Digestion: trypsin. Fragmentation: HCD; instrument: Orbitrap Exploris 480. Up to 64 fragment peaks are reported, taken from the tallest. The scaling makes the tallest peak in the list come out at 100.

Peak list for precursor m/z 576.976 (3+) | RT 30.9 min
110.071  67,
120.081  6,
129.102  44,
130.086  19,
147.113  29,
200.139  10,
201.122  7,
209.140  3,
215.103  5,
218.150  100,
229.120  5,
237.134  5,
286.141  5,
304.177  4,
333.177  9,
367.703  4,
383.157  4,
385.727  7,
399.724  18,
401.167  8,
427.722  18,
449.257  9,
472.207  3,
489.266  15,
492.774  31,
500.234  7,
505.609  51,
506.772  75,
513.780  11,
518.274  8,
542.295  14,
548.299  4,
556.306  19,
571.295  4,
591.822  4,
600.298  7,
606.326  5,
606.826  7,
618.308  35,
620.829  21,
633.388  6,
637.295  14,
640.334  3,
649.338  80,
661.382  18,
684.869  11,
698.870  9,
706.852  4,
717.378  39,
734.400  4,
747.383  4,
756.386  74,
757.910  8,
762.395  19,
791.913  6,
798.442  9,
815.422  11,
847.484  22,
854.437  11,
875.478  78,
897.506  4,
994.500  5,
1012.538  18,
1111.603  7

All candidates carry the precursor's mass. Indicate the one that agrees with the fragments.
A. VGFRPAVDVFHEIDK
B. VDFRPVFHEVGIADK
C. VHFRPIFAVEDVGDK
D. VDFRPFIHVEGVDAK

VDFRPFIHVEGVDAK, choice D. Looking at matched b and y ions, we get 4 for A, 10 for B, 7 for C and 23 for D.

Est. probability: 0.99
Peak labels: 110.071 (Imm-H) | 120.081 (Imm-F) | 129.102 (y1-H2O) | 130.086 (y1-NH3) | 147.113 (y1) | 200.139 (y2-H2O) | 201.122 (y2-NH3) | 209.140 (HV-CO internal) | 215.103 (b2) | 218.150 (y2) | 229.120 (VE internal) | 237.134 (HV internal) | 286.141 (VEG internal) | 304.177 (FR internal) | 333.177 (y3) | 401.167 (EGVD internal) | 427.722 (y8++) | 489.266 (y5) | 505.609 (y13+++) | 506.772 (b8++) | 518.274 (b4) | 548.299 (FRPF internal) | 556.306 (b9++) | 571.295 (p-NH3+++) | 600.298 (y6-H2O) | 606.326 (y11++) | 606.826 (y11++ 13C) | 618.308 (y6) | 620.829 (b10++) | 640.334 (b11-H2O++) | 649.338 (b11++) | 698.870 (b12++) | 717.378 (y7) | 734.400 (a6) | 747.383 (b13-H2O++) | 756.386 (b13++) | 757.910 (y13++) | 762.395 (b6) | 815.422 (y14++) | 847.484 (a7) | 854.437 (y8) | 875.478 (b7) | 1012.538 (b8) | 1111.603 (b9)